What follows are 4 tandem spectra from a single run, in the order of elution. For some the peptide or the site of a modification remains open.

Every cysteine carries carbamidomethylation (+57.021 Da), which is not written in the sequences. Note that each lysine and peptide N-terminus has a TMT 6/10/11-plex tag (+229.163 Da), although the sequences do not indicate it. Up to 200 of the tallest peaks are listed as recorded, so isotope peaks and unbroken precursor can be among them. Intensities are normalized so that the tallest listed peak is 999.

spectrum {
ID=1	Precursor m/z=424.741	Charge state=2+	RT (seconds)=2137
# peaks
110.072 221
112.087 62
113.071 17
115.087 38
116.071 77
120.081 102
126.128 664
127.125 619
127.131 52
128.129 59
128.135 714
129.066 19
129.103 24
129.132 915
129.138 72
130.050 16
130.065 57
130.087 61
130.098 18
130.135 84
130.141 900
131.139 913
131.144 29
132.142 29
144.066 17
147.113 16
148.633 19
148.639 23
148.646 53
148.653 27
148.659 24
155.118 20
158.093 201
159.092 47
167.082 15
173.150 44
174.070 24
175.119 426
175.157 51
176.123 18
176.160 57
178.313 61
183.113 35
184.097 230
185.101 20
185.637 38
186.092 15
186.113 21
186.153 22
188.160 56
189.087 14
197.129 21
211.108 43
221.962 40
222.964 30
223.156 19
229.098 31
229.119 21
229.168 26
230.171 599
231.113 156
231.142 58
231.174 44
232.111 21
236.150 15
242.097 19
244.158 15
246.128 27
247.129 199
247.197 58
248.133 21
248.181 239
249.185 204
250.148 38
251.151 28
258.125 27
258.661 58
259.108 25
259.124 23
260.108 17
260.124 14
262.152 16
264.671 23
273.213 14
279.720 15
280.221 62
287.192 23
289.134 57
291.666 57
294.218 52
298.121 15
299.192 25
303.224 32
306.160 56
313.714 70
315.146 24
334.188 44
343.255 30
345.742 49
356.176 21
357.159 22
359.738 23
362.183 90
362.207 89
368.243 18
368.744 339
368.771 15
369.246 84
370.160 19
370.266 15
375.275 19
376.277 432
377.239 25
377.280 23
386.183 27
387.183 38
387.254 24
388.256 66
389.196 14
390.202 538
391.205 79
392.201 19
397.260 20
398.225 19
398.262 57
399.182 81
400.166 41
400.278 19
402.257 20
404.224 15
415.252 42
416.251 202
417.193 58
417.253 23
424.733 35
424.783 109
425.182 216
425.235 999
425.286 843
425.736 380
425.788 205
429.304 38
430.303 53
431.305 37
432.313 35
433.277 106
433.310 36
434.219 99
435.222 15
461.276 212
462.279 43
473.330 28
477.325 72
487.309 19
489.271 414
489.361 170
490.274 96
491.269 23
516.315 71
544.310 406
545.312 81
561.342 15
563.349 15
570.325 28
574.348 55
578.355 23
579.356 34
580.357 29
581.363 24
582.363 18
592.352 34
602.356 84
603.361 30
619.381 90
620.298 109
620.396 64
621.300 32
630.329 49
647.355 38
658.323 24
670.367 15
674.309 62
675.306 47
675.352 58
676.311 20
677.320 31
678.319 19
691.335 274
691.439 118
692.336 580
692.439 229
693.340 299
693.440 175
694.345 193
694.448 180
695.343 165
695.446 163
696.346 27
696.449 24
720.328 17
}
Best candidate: no confident match

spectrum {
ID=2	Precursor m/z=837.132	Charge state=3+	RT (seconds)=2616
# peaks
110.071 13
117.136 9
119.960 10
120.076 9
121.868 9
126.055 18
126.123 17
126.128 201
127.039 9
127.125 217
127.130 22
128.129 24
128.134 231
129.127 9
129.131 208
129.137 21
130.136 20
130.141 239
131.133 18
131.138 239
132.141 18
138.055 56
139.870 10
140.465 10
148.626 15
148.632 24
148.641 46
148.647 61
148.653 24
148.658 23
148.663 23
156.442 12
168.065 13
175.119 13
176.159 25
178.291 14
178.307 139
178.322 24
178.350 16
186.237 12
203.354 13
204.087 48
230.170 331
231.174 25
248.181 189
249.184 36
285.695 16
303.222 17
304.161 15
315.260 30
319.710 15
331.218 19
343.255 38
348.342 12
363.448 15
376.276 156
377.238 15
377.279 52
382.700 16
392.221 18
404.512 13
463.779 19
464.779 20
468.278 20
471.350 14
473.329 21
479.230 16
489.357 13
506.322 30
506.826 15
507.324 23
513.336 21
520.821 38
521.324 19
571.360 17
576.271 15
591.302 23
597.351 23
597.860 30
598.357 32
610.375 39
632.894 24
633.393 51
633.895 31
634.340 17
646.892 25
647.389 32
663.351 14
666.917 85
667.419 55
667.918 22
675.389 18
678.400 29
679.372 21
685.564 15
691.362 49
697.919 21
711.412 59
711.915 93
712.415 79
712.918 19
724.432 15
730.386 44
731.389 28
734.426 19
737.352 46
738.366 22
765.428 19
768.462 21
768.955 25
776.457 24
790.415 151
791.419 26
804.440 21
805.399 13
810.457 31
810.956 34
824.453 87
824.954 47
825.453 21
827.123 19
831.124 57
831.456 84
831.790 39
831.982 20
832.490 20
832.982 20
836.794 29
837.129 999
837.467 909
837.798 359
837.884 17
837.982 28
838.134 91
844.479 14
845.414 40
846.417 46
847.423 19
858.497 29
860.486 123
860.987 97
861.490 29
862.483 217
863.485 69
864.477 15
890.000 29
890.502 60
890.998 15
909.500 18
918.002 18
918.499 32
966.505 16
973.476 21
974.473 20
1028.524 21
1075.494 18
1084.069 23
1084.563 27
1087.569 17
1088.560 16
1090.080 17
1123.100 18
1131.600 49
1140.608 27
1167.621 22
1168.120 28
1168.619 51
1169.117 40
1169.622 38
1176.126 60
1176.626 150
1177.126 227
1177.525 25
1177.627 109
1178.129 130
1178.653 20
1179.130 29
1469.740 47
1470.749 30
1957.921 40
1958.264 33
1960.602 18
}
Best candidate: no peptide assigned

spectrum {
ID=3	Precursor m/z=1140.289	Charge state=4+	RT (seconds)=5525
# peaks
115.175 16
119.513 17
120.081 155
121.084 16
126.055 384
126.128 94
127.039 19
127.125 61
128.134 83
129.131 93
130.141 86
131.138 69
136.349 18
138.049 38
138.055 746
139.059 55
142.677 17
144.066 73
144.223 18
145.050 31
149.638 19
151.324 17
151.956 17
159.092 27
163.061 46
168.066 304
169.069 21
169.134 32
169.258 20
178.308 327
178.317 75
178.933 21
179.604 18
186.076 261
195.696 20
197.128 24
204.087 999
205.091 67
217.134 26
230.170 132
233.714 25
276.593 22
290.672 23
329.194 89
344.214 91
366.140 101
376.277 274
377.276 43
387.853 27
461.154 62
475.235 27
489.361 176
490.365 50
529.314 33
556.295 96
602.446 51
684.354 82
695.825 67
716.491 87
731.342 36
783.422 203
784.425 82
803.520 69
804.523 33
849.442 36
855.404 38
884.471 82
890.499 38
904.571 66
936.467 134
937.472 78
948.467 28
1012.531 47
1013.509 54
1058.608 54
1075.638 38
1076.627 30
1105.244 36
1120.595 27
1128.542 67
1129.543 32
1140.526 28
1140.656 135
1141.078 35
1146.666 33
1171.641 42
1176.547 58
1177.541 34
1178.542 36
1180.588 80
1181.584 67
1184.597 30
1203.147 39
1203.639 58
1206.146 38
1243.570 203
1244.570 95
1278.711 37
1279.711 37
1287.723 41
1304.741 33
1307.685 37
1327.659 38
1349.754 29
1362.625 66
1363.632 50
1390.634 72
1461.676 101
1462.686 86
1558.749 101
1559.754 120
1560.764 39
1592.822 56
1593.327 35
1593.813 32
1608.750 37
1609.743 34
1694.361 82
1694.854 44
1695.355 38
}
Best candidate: unknown

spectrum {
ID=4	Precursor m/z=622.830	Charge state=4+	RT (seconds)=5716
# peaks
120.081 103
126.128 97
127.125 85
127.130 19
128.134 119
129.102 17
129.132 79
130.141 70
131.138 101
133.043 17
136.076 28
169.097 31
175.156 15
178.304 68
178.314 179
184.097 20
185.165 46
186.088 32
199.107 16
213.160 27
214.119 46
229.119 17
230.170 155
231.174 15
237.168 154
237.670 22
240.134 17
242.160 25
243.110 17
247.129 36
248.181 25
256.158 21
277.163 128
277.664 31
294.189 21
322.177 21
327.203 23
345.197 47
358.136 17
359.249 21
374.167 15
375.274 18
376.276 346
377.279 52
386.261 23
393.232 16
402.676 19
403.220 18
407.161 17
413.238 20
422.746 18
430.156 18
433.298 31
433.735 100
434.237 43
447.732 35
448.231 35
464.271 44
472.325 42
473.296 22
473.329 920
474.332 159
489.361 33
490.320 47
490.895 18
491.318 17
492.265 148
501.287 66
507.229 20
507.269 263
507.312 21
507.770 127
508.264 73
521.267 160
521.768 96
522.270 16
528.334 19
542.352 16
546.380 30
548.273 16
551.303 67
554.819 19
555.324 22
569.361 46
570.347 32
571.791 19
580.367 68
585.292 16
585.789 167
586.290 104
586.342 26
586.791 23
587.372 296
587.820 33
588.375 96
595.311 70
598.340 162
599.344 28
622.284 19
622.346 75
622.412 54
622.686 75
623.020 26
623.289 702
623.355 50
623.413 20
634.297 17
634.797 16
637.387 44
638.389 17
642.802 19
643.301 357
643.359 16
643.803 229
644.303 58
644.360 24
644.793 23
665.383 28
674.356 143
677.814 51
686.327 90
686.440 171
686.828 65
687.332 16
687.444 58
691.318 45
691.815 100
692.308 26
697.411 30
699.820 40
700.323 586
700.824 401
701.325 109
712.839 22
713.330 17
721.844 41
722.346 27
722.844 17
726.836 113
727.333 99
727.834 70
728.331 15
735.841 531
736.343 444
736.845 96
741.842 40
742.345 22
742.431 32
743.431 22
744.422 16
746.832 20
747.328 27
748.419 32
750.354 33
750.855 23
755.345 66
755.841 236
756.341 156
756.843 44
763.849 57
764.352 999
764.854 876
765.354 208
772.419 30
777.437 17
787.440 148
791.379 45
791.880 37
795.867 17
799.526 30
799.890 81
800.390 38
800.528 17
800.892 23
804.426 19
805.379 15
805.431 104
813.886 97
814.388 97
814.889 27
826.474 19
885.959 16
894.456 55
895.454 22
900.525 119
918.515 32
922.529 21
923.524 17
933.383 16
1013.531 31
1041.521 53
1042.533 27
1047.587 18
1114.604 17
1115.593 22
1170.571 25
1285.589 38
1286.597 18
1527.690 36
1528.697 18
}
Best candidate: unidentified

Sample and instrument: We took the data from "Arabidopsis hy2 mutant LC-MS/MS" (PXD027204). Species sampled: Arabidopsis thaliana. Conditions of this sample: strain: Col-4; material: seedlings; genotype: wild type; medium: half-strength Murashige and Skoog, 1% sucrose, agar; fraction: 5. Digestion of the proteins employed trypsin. Instrument used: Orbitrap Fusion Lumos. Fragmentation used: HCD.